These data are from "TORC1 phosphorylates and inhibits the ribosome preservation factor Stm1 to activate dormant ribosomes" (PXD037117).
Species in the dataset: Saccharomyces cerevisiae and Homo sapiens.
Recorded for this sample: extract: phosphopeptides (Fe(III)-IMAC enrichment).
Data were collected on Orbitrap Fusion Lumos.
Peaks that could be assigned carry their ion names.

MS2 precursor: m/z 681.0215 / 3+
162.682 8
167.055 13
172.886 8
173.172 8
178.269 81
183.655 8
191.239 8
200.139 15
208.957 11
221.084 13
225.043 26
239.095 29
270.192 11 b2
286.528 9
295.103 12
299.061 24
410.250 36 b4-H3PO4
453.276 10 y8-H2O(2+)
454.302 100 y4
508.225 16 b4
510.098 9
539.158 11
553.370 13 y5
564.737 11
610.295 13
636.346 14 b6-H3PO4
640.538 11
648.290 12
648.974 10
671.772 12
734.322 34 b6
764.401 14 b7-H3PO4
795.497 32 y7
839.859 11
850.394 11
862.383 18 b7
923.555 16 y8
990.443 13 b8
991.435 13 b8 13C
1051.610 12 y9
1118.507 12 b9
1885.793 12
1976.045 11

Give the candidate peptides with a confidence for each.
RLS(+79.97)APEQQQQLEVPPLK
ID confidence: 99%
Could also be: nothing close

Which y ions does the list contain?
y4, y5, y7, y8 and y9.

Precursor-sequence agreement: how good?
By calculation the m/z is 681.0208, which means an error of +1.1 ppm.